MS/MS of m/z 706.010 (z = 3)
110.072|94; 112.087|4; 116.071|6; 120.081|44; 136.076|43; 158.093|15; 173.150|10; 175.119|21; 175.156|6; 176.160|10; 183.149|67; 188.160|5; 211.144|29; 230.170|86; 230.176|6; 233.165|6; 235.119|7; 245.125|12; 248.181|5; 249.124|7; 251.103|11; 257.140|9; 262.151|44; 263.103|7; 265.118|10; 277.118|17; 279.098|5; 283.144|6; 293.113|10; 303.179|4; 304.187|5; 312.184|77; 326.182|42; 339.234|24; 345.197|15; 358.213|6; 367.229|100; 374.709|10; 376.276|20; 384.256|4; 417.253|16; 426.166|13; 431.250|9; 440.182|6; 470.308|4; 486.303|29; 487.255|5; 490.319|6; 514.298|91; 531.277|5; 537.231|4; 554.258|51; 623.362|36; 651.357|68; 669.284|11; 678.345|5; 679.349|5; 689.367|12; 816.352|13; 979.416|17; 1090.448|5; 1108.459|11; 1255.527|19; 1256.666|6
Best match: (tmt)-HFHPLFEYFDYESR
Posterior probability: 99%
Intensity explained: 81%
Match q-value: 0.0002
Source protein: Vacuolar protein sorting-associated protein 35 (VPS35, Q96QK1)
Location: 420-433
Observed mass: 2115.008 Da
Explained peaks:
- 110.072: imm(H)
- 112.087: imm(R-NH3)
- 120.081: imm(F)
- 136.076: imm(Y)
- 158.093: y1-NH3+
- 175.119: y1+
- 183.149: int. PL-CO
- 211.144: int. PL
- 230.170: intact tag
- 235.119: int. HP
- 245.125: y2-NH3+
- 249.124: int. FE-CO
- 251.103: int. DY-CO
- 262.151: y2+
- 263.103: int. FD
- 265.118: int. EY-CO
- 277.118: int. FE
- 279.098: int. DY
- 293.113: int. EY
- 326.182: b3++
- 339.234: a1+
- 358.213: int. PLF
- 367.229: b1+
- 374.709: b4++
- 426.166: int. YFD
- 431.250: b5++
- 440.182: int. FEY
- 486.303: a2+
- 487.255: int. PLFE
- 514.298: b2+
- 537.231: y4-NH3+
- 554.258: y4+
- 623.362: a3+
- 651.357: b3+
- 669.284: y5+
- 816.352: y6+
- 979.416: y7+
- 1090.448: y8-H2O+
- 1108.459: y8+
- 1255.527: y9+

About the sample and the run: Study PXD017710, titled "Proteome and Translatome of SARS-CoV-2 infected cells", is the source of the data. Sample origin: Homo sapiens. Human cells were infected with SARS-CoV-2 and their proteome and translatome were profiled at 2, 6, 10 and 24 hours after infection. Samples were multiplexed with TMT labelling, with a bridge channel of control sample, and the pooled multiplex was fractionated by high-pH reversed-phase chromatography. Conditions of this sample: run type: fraction series; material: cells; fraction: 5. Digestion was done with trypsin. The fragmentation method was HCD, and the measurements were made on Q Exactive HF.